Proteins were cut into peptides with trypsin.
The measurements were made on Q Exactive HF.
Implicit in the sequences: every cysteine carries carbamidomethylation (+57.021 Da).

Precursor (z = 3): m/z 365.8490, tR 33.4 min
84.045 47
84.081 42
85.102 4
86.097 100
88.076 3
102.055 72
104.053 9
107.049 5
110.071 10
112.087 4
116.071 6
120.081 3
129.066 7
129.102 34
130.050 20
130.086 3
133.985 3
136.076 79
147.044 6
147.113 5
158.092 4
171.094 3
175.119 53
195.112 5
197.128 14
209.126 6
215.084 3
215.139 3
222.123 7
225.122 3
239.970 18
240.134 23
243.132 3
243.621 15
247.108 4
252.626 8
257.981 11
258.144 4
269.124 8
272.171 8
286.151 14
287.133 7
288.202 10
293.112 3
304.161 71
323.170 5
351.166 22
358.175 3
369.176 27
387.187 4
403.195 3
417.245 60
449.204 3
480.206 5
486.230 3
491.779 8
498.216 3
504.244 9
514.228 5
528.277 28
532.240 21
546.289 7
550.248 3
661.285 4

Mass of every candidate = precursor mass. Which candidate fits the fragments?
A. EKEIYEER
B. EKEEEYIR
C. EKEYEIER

Best fit: C

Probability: 99%
Ions assigned: 84.045 (imm E-H2O), 84.081 (imm K-NH3), 86.097 (imm L/I), 102.055 (a1), 112.087 (imm R-NH3), 136.076 (imm Y), 158.092 (y1-NH3), 175.119 (y1), 209.126 (y3++), 215.139 (int EI-CO), 225.122 (int EI-H2O), 240.134 (b2-H2O), 243.132 (int EI), 258.144 (b2), 286.151 (y2-H2O), 287.133 (y2-NH3), 293.112 (int EY), 304.161 (y2), 369.176 (b3-H2O), 387.187 (b3), 417.245 (y3), 528.277 (y4-H2O), 532.240 (b4-H2O), 546.289 (y4), 550.248 (b4), 661.285 (b5-H2O)